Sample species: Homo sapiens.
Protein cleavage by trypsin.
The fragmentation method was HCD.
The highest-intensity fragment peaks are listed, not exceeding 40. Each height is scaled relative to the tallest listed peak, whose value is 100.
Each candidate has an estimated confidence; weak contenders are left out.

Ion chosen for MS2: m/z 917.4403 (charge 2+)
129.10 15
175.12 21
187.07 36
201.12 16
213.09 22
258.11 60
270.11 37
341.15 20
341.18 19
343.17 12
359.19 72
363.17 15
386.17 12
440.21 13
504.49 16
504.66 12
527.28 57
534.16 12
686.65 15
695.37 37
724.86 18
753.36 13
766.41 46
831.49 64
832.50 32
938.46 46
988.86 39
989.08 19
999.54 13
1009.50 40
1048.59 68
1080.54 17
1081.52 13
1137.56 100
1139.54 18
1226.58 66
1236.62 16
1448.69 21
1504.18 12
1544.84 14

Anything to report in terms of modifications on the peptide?
Yes. Modification entry: deamidation on N20.

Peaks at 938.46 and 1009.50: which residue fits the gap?
A residue mass of 71.04, that of alanine (A), matches the observed gap of 71.04.

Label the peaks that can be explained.
359.19,y3 +PN[Deamidated]K
527.28,y5 +PA
695.37,y7 +PA
766.41,y8 +A
938.46,y10 +GD
1009.50,y11 +A
1080.54,y12 +A
1137.56,y13 +G
1236.62,y14 +V
1448.69,y16 +PD
724.86,y16(2+)
753.36,y17(2+) +G
187.07,b2 +DA
258.11,b3 +A
386.17,b5 +AG
129.10,y1-18
341.18,y3-18
213.09,int(PD)
270.11,int(GPD)
341.15,int(AGPD)
440.21,int(PDVGA)

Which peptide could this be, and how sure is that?
DAAAGPDVGAAGDAPAPAPN[Deamidated]K
Reliability: secure